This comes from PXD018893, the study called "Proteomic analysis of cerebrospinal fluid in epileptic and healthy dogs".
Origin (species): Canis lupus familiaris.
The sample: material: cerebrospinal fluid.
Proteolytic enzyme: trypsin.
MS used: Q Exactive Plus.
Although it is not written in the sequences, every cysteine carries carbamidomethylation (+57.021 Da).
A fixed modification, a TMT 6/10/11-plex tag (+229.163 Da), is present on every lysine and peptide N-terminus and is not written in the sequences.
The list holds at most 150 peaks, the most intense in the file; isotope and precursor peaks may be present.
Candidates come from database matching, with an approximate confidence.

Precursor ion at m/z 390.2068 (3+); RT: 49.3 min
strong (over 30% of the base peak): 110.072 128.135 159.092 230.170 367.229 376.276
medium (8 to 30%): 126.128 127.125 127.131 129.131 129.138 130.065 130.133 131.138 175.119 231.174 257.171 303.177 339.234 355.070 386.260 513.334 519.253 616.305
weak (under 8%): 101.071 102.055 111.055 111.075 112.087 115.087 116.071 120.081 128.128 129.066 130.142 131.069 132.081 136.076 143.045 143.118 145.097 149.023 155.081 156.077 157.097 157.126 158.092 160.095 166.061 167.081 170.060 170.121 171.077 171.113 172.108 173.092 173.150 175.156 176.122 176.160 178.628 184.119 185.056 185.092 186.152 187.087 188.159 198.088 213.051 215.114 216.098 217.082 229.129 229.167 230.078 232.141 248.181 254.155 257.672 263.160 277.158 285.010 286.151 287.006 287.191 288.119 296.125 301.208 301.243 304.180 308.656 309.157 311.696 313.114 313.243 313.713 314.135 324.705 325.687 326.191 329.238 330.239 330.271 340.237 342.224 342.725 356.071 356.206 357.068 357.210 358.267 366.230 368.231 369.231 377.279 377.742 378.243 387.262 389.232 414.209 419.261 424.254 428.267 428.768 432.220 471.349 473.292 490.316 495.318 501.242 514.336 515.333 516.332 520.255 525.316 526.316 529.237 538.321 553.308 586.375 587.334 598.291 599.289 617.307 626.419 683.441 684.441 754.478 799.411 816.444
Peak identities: 102.055 (immonium E) | 110.072 (immonium H) | 111.075 (immonium H M+1) | 112.087 (immonium R-NH3) | 126.128 (tag reporter) | 127.125 (tag reporter) | 127.131 (tag reporter) | 128.128 (tag reporter) | 128.135 (tag reporter) | 129.131 (tag reporter) | 129.138 (tag reporter) | 130.133 (tag reporter) | 130.142 (tag reporter) | 131.138 (tag reporter) | 158.092 (y1-NH3) | 159.092 (immonium W) | 160.095 (immonium W M+1) | 175.119 (y1) | 176.122 (y1 M+1) | 184.119 (b1^2) | 215.114 (y2-NH3) | 230.170 (cleaved tag) | 231.174 (cleaved tag M+1) | 232.141 (y2) | 277.158 (b2^2) | 286.151 (y3-NH3) | 288.119 (int. SEA) | 296.125 (int. PSE-H2O) | 303.177 (y3) | 304.180 (y3 M+1) | 308.656 (y6^2) | 309.157 (y6^2 M+1) | 314.135 (int. PSE) | 325.687 (b3^2) | 339.234 (a1) | 340.237 (a1 M+1) | 367.229 (b1) | 368.231 (b1 M+1) | 369.231 (b1 M+2) | 414.209 (y4-H2O) | 432.220 (y4) | 501.242 (y5-H2O) | 519.253 (y5) | 520.255 (y5 M+1) | 525.316 (a2) | 526.316 (a2 M+1) | 553.308 (b2) | 598.291 (y6-H2O) | 616.305 (y6) | 617.307 (y6 M+1)
Likeliest peptide: HWPSEAGR
Estimated confidence: very high, 99%
Modifications: only the fixed ones | Formula: C49[13C]4H78N15[15N]O14 | Calculated monoisotopic mass: 1167.5988 Da | Share of listed intensity explained: 61% | Bonds covered: 7 of 7 | Protein match: Dystroglycan 1 (DAG1, Q9TSZ6) | Position in protein: 30-37 | Species: Canis lupus | Termini: one end was not made by the enzyme